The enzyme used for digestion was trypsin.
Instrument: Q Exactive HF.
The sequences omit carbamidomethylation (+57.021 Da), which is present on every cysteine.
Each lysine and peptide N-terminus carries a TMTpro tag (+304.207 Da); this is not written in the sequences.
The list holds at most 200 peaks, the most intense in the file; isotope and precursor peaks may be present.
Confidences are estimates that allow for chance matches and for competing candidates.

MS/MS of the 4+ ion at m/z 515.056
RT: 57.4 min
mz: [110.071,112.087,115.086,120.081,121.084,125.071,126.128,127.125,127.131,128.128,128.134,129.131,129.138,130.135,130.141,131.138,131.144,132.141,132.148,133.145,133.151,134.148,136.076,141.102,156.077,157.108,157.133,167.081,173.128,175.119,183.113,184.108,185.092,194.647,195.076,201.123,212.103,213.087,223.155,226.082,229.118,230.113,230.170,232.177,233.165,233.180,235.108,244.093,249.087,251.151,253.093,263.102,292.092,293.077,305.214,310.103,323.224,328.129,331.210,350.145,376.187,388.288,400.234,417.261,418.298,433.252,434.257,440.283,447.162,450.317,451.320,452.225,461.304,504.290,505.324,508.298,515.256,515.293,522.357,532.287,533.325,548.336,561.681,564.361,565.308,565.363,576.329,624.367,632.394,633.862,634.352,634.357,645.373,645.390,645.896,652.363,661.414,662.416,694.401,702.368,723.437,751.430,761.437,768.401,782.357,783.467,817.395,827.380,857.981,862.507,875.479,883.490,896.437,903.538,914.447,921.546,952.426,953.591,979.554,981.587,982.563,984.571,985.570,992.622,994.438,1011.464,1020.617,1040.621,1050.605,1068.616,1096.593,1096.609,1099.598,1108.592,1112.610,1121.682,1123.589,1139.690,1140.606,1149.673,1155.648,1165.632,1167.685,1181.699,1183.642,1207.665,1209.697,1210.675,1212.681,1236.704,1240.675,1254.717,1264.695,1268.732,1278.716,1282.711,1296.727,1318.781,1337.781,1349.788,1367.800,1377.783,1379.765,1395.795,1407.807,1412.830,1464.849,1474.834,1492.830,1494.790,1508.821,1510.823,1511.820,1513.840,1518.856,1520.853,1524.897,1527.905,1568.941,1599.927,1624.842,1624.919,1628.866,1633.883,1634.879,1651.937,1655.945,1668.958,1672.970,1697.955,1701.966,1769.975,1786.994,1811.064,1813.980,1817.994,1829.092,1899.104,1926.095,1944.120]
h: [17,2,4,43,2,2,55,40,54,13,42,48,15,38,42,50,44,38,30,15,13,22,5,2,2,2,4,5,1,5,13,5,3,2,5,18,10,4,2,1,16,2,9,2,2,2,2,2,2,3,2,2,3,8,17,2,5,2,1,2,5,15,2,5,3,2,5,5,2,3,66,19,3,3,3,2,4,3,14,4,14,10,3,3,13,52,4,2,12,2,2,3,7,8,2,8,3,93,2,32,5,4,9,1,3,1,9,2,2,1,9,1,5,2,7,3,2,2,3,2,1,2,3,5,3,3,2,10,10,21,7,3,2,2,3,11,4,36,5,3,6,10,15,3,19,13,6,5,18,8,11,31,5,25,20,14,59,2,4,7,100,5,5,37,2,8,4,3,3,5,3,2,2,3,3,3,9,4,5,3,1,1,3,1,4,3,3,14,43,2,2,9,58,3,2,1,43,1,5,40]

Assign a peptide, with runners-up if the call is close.
LDFLRPYSVPNK [99%]

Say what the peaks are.
m/z 112.087: imm R-NH3
m/z 120.081: imm F
m/z 121.084: imm F iso1
m/z 126.128: tag reporter
m/z 127.125: tag reporter
m/z 127.131: tag reporter
m/z 128.128: tag reporter
m/z 128.134: tag reporter
m/z 129.131: tag reporter
m/z 129.138: tag reporter
m/z 130.135: tag reporter
m/z 130.141: tag reporter
m/z 131.138: tag reporter
m/z 131.144: tag reporter
m/z 132.141: tag reporter
m/z 132.148: tag reporter
m/z 133.145: tag reporter
m/z 133.151: tag reporter
m/z 134.148: tag reporter
m/z 136.076: imm Y
m/z 305.214: tag ion
m/z 376.187: int. DFL
m/z 417.261: int. FLR
m/z 418.298: b1
m/z 451.320: y1
m/z 532.287: int. DFLR
m/z 533.325: b2
m/z 548.336: y2-NH3
m/z 565.363: y2
m/z 645.390: y3-NH3
m/z 662.416: y3
m/z 1181.699: a7
m/z 1209.697: b7
m/z 1268.732: a8
m/z 1278.716: b8-H2O
m/z 1296.727: b8
m/z 1367.800: a9
m/z 1377.783: b9-H2O
m/z 1395.795: b9
m/z 1474.834: b10-H2O
m/z 1524.897: y10

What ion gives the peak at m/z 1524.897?
The ion y10 gives the peak at m/z 1524.897; it corresponds to the last 10 residues (FLRPYSVPNK), charge 1+.

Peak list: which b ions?
b1, b2, b7, b8 and b9.

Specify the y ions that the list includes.
y1, y2, y3 and y10.

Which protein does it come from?
Proteasome subunit beta type-7 (Psmb7, Q9JHW0), residues 226 to 237.